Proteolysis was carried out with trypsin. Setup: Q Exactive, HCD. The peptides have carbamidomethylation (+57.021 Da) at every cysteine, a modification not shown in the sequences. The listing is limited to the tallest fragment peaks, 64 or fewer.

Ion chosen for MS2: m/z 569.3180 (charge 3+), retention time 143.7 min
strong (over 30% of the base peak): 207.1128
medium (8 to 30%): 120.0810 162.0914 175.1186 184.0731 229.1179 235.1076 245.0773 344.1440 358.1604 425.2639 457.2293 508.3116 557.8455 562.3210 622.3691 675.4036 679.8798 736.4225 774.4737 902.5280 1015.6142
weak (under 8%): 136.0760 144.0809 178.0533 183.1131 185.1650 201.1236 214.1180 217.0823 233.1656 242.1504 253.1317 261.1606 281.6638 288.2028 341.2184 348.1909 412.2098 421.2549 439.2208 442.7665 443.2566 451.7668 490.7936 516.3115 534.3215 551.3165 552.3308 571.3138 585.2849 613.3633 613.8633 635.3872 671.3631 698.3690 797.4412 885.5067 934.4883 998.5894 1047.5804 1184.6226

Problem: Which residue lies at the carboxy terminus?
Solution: R, that is, arginine.

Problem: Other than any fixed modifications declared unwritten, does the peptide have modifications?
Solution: No modifications to list.

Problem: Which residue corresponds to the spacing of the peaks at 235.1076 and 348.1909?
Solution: They sit 113.0833 apart, and that matches leucine or isoleucine (L/I) (residue mass 113.0841).

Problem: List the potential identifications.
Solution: {"SFLDEVLQVIHHLR": 0.99}

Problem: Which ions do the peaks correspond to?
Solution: y1 = 175.1186; y2 = 288.2028; y3 = 425.2639; y4 = 562.3210; y4^2 = 281.6638; y5 = 675.4036; y6 = 774.4737; y7 = 902.5280; y7^2 = 451.7668; y8 = 1015.6142; y8^2 = 508.3116; y9^2 = 557.8455; y10^2 = 622.3691; y11^2 = 679.8798; y12^2 = 736.4225; b2 = 235.1076; b3 = 348.1909; y7-17 = 885.5067; y7-17^2 = 443.2566; y8-17 = 998.5894; y10-18^2 = 613.3633; y11-17^2 = 671.3631; a2 = 207.1128; internal LD-28 = 201.1236; internal DE-28 = 217.0823; internal LD = 229.1179; internal FL-28 = 233.1656; internal LQ = 242.1504; internal DE = 245.0773; internal FL = 261.1606; internal VLQ = 341.2184; internal DEV = 344.1440; internal LDE = 358.1604; internal LDEV = 457.2293; Imm-F = 120.0810; y10-18^2 isotope = 613.8633